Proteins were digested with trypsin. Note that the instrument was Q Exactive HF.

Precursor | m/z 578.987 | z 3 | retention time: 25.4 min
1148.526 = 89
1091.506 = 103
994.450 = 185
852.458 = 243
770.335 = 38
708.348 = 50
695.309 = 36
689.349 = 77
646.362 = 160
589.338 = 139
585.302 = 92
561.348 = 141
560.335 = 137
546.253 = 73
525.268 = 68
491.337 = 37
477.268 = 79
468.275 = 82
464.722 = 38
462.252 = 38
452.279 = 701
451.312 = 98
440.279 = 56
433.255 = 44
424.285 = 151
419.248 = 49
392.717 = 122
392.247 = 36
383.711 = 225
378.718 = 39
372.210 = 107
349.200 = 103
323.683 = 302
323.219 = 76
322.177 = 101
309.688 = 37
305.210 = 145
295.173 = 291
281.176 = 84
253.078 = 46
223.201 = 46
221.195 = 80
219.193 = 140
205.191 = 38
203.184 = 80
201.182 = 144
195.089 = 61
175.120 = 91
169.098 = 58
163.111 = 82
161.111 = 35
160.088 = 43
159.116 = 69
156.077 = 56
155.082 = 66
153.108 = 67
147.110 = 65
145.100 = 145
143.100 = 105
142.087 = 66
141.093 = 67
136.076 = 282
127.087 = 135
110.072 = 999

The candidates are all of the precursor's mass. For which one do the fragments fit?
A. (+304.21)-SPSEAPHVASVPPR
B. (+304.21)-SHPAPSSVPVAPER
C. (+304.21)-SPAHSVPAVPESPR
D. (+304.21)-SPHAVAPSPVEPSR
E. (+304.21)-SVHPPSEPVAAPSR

The answer is (+304.21)-SPAHSVPAVPESPR, option C.

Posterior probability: 98%
Ions assigned:
110.072,immonium H
852.458,y8
383.711,b5-H2O(2+)
560.335,b3
392.717,b5(2+)
349.200,b4(2+)
585.302,y5
175.120,y1
392.247,b1